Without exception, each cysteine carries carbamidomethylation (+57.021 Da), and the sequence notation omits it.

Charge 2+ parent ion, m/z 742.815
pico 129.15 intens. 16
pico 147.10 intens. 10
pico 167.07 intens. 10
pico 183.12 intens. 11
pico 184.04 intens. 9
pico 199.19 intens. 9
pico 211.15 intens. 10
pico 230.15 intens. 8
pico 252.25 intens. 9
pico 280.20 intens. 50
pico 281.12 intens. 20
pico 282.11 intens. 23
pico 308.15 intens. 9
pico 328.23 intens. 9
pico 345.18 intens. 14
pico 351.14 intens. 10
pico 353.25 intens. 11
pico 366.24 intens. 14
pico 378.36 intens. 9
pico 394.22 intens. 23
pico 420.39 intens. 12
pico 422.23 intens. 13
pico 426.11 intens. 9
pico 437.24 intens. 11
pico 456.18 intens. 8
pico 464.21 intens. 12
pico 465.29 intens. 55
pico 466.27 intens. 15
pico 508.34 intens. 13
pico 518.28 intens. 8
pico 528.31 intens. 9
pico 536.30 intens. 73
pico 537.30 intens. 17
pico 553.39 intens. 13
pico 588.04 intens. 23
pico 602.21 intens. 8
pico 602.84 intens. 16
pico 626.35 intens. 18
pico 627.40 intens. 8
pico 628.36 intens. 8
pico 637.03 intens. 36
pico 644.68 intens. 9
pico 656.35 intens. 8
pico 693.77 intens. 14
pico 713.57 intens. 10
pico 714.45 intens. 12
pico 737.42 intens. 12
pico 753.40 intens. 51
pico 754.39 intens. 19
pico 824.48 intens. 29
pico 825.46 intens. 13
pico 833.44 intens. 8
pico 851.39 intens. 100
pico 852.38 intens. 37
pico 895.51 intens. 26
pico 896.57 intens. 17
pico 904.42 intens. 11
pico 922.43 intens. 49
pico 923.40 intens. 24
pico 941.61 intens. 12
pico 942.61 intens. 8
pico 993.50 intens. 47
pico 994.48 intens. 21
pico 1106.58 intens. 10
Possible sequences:
- GGS[Phospho]PLAAPQGGS[Phospho]PTK | probable, 95%
Chemical formula: C56H95N17O26P2
Cleavages seen: 10 of 14
Precursor neutral mass: 1483.615 Da
Fragment annotation: y1 at 147.10; y3 at 345.18; y6 at 626.35; y7 at 754.39; y8 at 851.39; y9 at 922.43; y10 at 993.50; y11 at 1106.58; y14++ at 714.45; b3 at 282.11; y1-H2O at 129.15; y3-NH3 at 328.23; y6-H3PO4 at 528.31; y7-H3PO4 at 656.35; y8-H3PO4 at 753.40; y8-H2O at 833.44; y9-H3PO4 at 824.48; y9-H2O at 904.42; y10-H3PO4 at 895.51; y13-H3PO4++ at 637.03; b5-H3PO4 at 394.22; b6-H3PO4 at 465.29; b7-H3PO4 at 536.30; a4 at 351.14; a5 at 464.21; b6-H3PO4 iso1 at 466.27; b7-H3PO4 iso1 at 537.30; y6 iso1 at 627.40; y9-H3PO4 iso1 at 825.46; y8 iso1 at 852.38; y10-H3PO4 iso1 at 896.57; y9 iso1 at 923.40; y10 iso1 at 994.48

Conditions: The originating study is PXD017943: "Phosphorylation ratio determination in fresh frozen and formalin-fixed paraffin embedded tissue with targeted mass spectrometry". Source species: Homo sapiens. Experimental condition: material: fresh frozen brain tissue; clinical group: normal brain. Data were collected on Orbitrap Fusion Lumos. Fragments were measured at unit resolution, so match them within 0.5 m/z.